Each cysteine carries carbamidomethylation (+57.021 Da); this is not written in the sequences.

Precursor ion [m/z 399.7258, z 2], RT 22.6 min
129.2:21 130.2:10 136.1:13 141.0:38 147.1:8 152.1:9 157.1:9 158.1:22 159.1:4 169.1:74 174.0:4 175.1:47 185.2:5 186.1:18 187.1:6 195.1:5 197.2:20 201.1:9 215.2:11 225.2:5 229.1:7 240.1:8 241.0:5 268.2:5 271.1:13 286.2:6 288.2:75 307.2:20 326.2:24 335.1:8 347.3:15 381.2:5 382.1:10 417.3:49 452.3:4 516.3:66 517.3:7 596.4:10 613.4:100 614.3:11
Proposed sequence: ANPVEIR (almost certain)
Chemical formula: C34H59N11O11
Calculated mass: 797.4396 Da
Mass error: -3.1 ppm
Backbone bonds with an ion: 5 of 6
Protein match: 60 kDa heat shock protein, mitochondrial (HSPD1, P10809)
Protein positions: 135-141
Peak annotations:
- 157.1: y1-H2O
- 158.1: a2 or y1-NH3
- 169.1: b2-NH3
- 175.1: y1
- 186.1: b2
- 271.1: y2-NH3
- 288.2: y2
- 307.2: y5++
- 382.1: b4
- 417.3: y3
- 516.3: y4
- 517.3: y4 isotope
- 596.4: y5-NH3 or a6
- 613.4: y5
- 614.3: y5 isotope

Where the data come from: Taxon: Homo sapiens. The sample: run type: fraction series; strain: HCCLM3; material: cultured cells; health: hepatocellular carcinoma; medium: DMEM with 10% fetal bovine serum; extract: whole-cell lysate tryptic peptides, high-pH reversed-phase fractionated; fraction: 1. Cleavage enzyme: trypsin. These are HCD spectra acquired on Q Exactive HF. Fragment m/z values are accurate only to about 0.5.